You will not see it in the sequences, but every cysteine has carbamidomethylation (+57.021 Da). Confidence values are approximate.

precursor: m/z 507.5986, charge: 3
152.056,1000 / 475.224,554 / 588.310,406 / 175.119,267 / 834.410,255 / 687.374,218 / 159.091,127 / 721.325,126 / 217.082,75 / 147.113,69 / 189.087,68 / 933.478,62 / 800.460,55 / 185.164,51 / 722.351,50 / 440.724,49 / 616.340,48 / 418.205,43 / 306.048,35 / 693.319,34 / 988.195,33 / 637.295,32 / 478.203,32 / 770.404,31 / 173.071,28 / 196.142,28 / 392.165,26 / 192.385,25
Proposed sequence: GTNHPDVLVLGQDR
Certainty: highly likely, 90%
Also possible: none
Mods: none
Molecular formula: C64H105N21O22
Calculated mass: 1519.7743 Da
Error: -0.2 ppm
Intensity explained: 53%
Protein match: DIS3-like exonuclease 2 (disl-2, Q09568)
Residues: 105-118
Fragment assignments:
m/z 175.119: y1
m/z 392.165: b4-H2O
m/z 418.205: y3
m/z 475.224: y4
m/z 588.310: y5
m/z 687.374: y6
m/z 721.325: b7
m/z 800.460: y7
m/z 834.410: b8
m/z 933.478: b9

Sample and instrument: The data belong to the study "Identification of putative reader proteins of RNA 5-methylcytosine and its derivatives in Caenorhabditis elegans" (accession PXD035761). Source species: Caenorhabditis elegans. The sample: material: whole worm lysate, RNA bait pulldown; time: gravid adult; medium: NGM plates with E. coli HB101. Proteins were proteolysed with trypsin. Spectra were acquired on Q Exactive. Charge deconvolution was applied to those fragments whose charge was readable.